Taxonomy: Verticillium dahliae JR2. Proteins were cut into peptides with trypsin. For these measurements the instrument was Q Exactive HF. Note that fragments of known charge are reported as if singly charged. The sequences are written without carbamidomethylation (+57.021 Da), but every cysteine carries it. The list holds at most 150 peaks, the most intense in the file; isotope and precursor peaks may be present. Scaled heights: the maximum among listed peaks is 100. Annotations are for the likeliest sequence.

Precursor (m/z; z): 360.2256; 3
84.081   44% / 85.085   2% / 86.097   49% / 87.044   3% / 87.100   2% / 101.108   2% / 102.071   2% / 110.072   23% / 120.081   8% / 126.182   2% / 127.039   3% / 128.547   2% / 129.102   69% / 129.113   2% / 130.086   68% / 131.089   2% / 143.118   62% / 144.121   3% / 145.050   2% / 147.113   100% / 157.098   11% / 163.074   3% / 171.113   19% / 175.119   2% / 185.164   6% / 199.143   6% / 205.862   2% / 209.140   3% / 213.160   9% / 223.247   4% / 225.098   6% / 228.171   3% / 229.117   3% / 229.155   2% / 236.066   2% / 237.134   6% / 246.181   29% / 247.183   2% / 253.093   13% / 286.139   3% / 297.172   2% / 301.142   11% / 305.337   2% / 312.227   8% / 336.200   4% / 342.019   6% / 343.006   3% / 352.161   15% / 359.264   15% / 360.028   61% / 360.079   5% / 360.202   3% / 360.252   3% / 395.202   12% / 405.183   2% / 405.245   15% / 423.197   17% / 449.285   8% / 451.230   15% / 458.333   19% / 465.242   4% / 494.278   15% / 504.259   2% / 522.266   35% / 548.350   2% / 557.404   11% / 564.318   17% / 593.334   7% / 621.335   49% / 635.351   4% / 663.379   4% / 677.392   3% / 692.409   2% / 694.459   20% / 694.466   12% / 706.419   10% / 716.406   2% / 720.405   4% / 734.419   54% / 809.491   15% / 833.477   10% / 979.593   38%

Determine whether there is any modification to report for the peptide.
No, none to report.

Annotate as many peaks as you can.
84.08: imm. K-NH3; 85.09: imm. K-NH3 iso1; 86.10: imm. L/I; 87.10: imm. L/I iso1; 101.11: imm. K; 110.07: imm. H; 129.10: a(2); 130.09: y(1)-NH3; 131.09: y(1)-NH3 iso1; 143.12: int GL-CO; 144.12: int GL-CO iso1; 147.11: y(1); 157.10: b(2); 171.11: int GL; 185.16: int VL-CO; 199.14: int VV; 209.14: int HV-CO; 213.16: int VL; 225.10: int DH-CO; 228.17: y(2)-H2O; 229.12: int LD; 229.16: y(2)-NH3; 237.13: int HV; 246.18: y(2); 247.18: y(2) iso1; 253.09: int DH; 286.14: int GLD; 312.23: int VVL; 336.20: int HVV; 352.16: int DHV; 405.25: y(7) 2+; 423.20: int GLDH; 449.29: int HVVL; 451.23: int DHVV; 458.33: y(4); 465.24: int LDHV; 504.26: b(5)-H2O; 522.27: b(5); 557.40: y(5); 621.34: b(6); 692.41: a(7); 694.46: y(6); 720.41: b(7); 809.49: y(7); 833.48: b(8); 979.59: y(9)

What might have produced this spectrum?
VGLDHVVLVK
How sure: secure

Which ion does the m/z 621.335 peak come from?
The ion at m/z 621.335 is b(6), corresponding to the first 6 residues (VGLDHV), charge 1+.

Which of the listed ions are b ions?
b2, b5, b6, b7 and b8.

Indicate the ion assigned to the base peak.
That's y(1) at m/z 147.113, in other words the last residue (K), charge 1+.

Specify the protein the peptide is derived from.
2-methylcitrate dehydratase (BJF96_g2547, A0A444RX95), residues 237 to 246.